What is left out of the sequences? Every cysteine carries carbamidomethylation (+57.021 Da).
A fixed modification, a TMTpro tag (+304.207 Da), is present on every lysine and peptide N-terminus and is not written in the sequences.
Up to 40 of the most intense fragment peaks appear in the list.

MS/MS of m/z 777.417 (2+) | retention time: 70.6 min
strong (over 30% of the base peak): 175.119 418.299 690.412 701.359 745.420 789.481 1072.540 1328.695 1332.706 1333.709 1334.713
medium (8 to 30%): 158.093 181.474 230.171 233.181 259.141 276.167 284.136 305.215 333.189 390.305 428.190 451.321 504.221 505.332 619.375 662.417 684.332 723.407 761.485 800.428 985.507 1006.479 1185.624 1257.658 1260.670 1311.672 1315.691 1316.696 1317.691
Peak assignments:
  175.119 y1 +R
  276.167 y2 +T
  418.299 b1 +L
  505.332 b2 +S
  619.375 b4 +GG
  690.412 b5 +A
  789.481 b6 +V
  158.093 y1-NH3
  259.141 y2-NH3
  701.359 y7-CH4SO
  800.428 y8-CH4SO
  985.507 y11-CH4SO
  1072.540 y12-CH4SO
  1260.670 b11-H2O
  390.305 a1
  662.417 a5
  761.485 a6
  745.420 precursor-CH4SO(2+)
  305.215 whole tag
Call: LSGGAVPSASM(+15.99)TR (firm)
Formula: C58[13C]7H113N17[15N]2O22S
Calculated monoisotopic mass: 1552.8204 Da
Matched intensity: 52%
Backbone bonds with an ion: 7 of 12
Neutral mass: 1552.819 Da
Residues whose order the peaks leave open: P7-M11

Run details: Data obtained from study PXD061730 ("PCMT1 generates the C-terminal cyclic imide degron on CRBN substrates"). Organisms in this study: Homo sapiens and Mus musculus. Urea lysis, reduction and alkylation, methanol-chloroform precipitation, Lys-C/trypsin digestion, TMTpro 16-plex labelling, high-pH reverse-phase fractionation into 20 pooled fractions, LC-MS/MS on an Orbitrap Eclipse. Experimental condition: run type: fraction series; material: hippocampus; tmt channels: wild type and Crbn knockout mice (4 each); fraction: 14. Peptides were generated by digestion with trypsin. MS/MS on Orbitrap Eclipse, fragmentation by HCD.